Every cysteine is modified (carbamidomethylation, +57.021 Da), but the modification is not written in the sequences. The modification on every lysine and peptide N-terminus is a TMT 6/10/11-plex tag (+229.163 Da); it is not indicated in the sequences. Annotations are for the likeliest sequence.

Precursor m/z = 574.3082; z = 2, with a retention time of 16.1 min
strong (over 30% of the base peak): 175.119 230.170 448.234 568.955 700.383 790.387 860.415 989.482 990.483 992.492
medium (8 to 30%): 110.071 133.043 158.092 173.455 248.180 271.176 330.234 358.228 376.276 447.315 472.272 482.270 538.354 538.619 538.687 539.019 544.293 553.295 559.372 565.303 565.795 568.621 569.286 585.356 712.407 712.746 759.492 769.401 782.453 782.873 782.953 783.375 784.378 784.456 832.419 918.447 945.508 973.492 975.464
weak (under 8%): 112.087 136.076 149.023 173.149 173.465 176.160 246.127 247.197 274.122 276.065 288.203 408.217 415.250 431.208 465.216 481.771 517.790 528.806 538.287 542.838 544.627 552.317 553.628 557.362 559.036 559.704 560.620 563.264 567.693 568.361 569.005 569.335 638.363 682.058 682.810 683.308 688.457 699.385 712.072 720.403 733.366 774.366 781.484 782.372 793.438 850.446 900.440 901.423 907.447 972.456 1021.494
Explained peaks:
| m/z | ion |
|---|---|
| 175.119 | y1 +R |
| 288.203 | y2 +I |
| 448.234 | y3 +C |
| 563.264 | y4 +D |
| 733.366 | y6 +GI |
| 790.387 | y7 +G |
| 358.228 | b1 +Q |
| 415.250 | b2 +G |
| 472.272 | b3 +G |
| 585.356 | b4 +I |
| 700.383 | b5 +D |
| 860.415 | b6 +C |
| 973.492 | b7 +I |
| 158.092 | y1-NH3 |
| 271.176 | y2-NH3 |
| 431.208 | y3-NH3 |
| 330.234 | a1 |
| 557.362 | a4 |
| 832.419 | a6 |
| 945.508 | a7 |
| 565.303 | parent-H2O^2 |
| 565.795 | parent-NH3^2 |
| 112.087 | R-NH3 immonium |
| 133.043 | C(cam) immonium |
| 230.170 | intact tag |
Peptide candidates:
1) QGGIDCIR	very strong
PTMs: only the fixed ones; Error: +0.0 ppm; Intensity explained: 41%; Cleavages seen: 7 of 7; From protein: Isoform 3 of Dynein axonemal heavy chain 12 (DNAH12, Q6ZR08-3); Residues: 124-131; Neutral mass: 1146.602 Da

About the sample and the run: The sample analysed here came from Homo sapiens. Conditions of this sample: material: sperm from semen; clinical group: normal. Digested with trypsin. Precursors were fragmented using HCD; instrument: Orbitrap Fusion.